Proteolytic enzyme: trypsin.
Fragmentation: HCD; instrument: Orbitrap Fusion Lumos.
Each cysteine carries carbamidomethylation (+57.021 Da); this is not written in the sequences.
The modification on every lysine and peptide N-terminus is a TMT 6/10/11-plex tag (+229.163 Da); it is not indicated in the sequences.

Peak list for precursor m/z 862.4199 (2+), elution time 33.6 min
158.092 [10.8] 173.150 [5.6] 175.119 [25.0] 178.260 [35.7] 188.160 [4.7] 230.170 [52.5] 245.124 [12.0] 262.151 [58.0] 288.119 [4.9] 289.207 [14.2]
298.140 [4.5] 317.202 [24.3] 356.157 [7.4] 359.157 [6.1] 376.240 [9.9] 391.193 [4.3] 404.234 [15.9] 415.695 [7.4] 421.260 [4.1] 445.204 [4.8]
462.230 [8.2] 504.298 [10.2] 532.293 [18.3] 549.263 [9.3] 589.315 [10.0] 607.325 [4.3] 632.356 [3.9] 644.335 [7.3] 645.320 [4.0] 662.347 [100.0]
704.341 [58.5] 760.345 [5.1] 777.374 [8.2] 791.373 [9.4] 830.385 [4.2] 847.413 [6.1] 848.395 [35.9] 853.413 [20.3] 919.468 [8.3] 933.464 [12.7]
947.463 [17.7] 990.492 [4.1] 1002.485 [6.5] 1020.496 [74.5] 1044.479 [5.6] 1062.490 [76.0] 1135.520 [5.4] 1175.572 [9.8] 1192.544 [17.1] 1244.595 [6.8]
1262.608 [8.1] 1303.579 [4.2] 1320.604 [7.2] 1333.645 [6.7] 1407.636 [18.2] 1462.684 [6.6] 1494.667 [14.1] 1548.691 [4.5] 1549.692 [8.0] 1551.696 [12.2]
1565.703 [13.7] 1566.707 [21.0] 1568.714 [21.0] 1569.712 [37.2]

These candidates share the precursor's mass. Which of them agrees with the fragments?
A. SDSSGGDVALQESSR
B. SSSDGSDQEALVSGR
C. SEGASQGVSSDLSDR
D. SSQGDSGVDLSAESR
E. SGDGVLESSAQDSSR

Candidate D.

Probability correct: 99%
Peak assignments: y6 662.347 | b9 1062.490 | y10 1020.496 | b5 704.341 | y2 262.151 | intact tag 230.170 | b7 848.395 | y1 175.119 | b1 317.202 | precursor-H2O++ 853.413 | b3 532.293 | y14 1407.636 | b8 947.463 | y12 1192.544 | b2 404.234 | a1 289.207 | y9 933.464 | y2-NH3 245.124 | y1-NH3 158.092 | a3 504.298 | b4 589.315 | a2 376.240 | b10 1175.572 | b6 791.373 | y5 549.263 | a8 919.468 | y7 777.374 | y4 462.230 | b11 1262.608 | y6-H2O 644.335 | y13 1320.604 | b11-H2O 1244.595 | b12 1333.645 | b13 1462.684 | y10-H2O 1002.485 | DSGV internal 359.157 | b9-H2O 1044.479 | y11 1135.520 | y7-NH3 760.345 | SAE internal 288.119 | y4-NH3 445.204 | y3 391.193 | b7-H2O 830.385 | y13-NH3 1303.579 | y6-NH3 645.320